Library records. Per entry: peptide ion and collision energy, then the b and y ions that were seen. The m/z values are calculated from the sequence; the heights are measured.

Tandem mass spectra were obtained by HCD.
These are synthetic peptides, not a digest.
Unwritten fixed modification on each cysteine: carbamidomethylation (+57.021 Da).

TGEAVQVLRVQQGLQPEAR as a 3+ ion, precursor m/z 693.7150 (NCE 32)
- m/z 159.076 (17.3) = b2
- m/z 175.119 (6.5) = y1
- m/z 246.156 (9.8) = y2
- m/z 288.119 (26.2) = b3
- m/z 359.156 (27.6) = b4
- m/z 458.225 (8.5) = b5
- m/z 472.251 (17.1) = y4
- m/z 477.772 (3.4) = b9++
- m/z 586.283 (3.2) = b6
- m/z 600.310 (6.8) = y5
- m/z 641.355 (15.3) = y11++
- m/z 685.352 (8.9) = b7
- m/z 697.897 (30.6) = y12++
- m/z 747.431 (33.1) = y13++
- m/z 770.416 (9.9) = y7
- m/z 811.460 (100.0) = y14++
- m/z 860.995 (47.8) = y15++
- m/z 896.513 (37.0) = y16++
- m/z 898.474 (8.9) = y8
- m/z 961.034 (7.1) = y17++
- m/z 989.545 (6.6) = y18++
- m/z 1026.533 (3.5) = y9
- m/z 1125.601 (3.7) = y10

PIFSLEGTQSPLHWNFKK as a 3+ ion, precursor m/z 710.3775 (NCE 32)
- m/z 147.113 (48.7) = y1
- m/z 211.144 (100.0) = b2
- m/z 275.208 (18.8) = y2
- m/z 358.213 (20.2) = b3
- m/z 445.245 (15.9) = b4
- m/z 535.301 (12.4) = y8++
- m/z 536.319 (12.4) = y4
- m/z 693.370 (9.0) = y11++
- m/z 704.367 (8.8) = b13++
- m/z 721.881 (21.0) = y12++
- m/z 722.398 (46.2) = y5
- m/z 786.402 (21.9) = y13++
- m/z 842.944 (16.7) = y14++
- m/z 859.457 (17.3) = y6
- m/z 886.460 (44.8) = y15++
- m/z 959.994 (64.0) = y16++
- m/z 1016.536 (20.2) = y17++
- m/z 1069.594 (35.5) = y8
- m/z 1156.626 (28.0) = y9
- m/z 1442.754 (12.7) = y12

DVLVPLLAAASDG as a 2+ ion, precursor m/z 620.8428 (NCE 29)
- m/z 191.066 (19.9) = y2
- m/z 215.103 (61.8) = b2
- m/z 278.098 (16.7) = y3
- m/z 328.187 (100.0) = b3
- m/z 349.135 (6.9) = y4
- m/z 420.173 (7.1) = y5
- m/z 427.255 (20.8) = b4
- m/z 491.210 (7.7) = y6
- m/z 524.308 (1.3) = b5
- m/z 604.294 (3.4) = y7
- m/z 637.392 (2.8) = b6
- m/z 750.476 (4.6) = b7
- m/z 814.430 (25.6) = y9
- m/z 821.513 (4.9) = b8
- m/z 913.499 (1.7) = y10
- m/z 963.587 (1.1) = b10

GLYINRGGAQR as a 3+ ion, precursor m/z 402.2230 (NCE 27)
- m/z 171.113 (3.5) = b2
- m/z 175.119 (2.2) = y1
- m/z 303.178 (0.1) = y2
- m/z 322.683 (0.7) = y6++
- m/z 334.176 (1.1) = b3
- m/z 374.215 (0.1) = y3
- m/z 379.704 (16.4) = y7++
- m/z 431.236 (0.4) = y4
- m/z 436.246 (33.2) = y8++
- m/z 488.258 (2.1) = y5
- m/z 517.778 (100.0) = y9++

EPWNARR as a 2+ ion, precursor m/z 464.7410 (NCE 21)
- m/z 175.119 (5.1) = y1
- m/z 351.693 (3.8) = y5++
- m/z 400.220 (100.0) = y6++
- m/z 516.300 (0.8) = y4
- m/z 702.379 (0.8) = y5
- m/z 754.363 (4.7) = b6

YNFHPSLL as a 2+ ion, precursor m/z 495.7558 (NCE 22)
- m/z 132.102 (93.0) = y1
- m/z 245.186 (20.0) = y2
- m/z 278.114 (51.8) = b2
- m/z 332.218 (1.9) = y3
- m/z 373.666 (15.9) = b6++
- m/z 414.224 (1.1) = y7++
- m/z 425.182 (4.3) = b3
- m/z 429.271 (68.8) = y4
- m/z 430.208 (26.8) = b7++
- m/z 562.241 (45.1) = b4
- m/z 566.330 (9.8) = y5
- m/z 659.294 (2.4) = b5
- m/z 713.398 (67.9) = y6
- m/z 746.326 (25.3) = b6
- m/z 827.441 (51.2) = y7
- m/z 859.410 (100.0) = b7

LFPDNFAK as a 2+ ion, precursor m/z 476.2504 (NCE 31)
- m/z 147.113 (27.8) = y1
- m/z 261.160 (17.2) = b2
- m/z 346.174 (57.3) = y6++
- m/z 365.218 (3.9) = y3
- m/z 479.261 (12.0) = y4
- m/z 594.288 (6.4) = y5
- m/z 691.341 (100.0) = y6
- m/z 838.409 (6.1) = y7